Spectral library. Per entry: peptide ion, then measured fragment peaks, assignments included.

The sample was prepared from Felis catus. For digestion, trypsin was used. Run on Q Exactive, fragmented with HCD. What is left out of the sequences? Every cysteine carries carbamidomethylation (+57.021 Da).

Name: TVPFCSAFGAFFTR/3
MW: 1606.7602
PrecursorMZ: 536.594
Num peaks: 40
101.071 4
120.081 46 immonium F
129.102 4
130.065 3
136.076 3
149.045 12
167.055 16
173.129 38 a2
175.119 7 y1
201.124 9 b2
210.025 3
217.133 11
221.084 4
223.064 6
239.095 8
245.128 5
276.167 5 y2
281.051 17
297.083 1
299.062 100
299.088 2
344.975 6
359.029 11
405.159 5 internal PFC
415.037 27
423.234 11 y3
433.045 2
474.180 1
492.192 1 internal PFCS
503.109 6
545.218 1
563.228 3 internal PFCSA
570.305 11 y4
641.345 3 y5
698.362 18 y6
733.446 2
845.426 7 y7
916.462 1 y8
1003.492 6 y9
1163.527 5 y10
Estimated confidence: near certain

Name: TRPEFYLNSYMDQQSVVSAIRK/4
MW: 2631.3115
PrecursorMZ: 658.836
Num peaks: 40
120.081 27 immonium F
129.102 14 y1-18
136.076 56 immonium Y
147.113 8 y1
185.165 100
200.139 10 y3-17(2+)
210.025 13
213.160 55
228.134 19
233.164 24
261.156 22
272.070 8
297.120 10
315.132 7
342.202 10
374.240 18
473.309 8
574.361 31 y5
615.841 9 y11(2+)
631.321 22 b5
647.854 15
673.437 15 y6
681.362 17 y12(2+)
703.396 21
716.362 8
727.341 13
748.884 8
762.896 11 y13(2+)
766.385 7 a6
794.382 37 b6
806.399 28 y14(2+)
816.482 18
859.536 12 y8
863.427 8 y15(2+)
863.935 10 y15(2+) 13C
907.467 13 b7
976.510 27
1017.499 18
1088.534 7
1105.551 68
Estimated confidence: near certain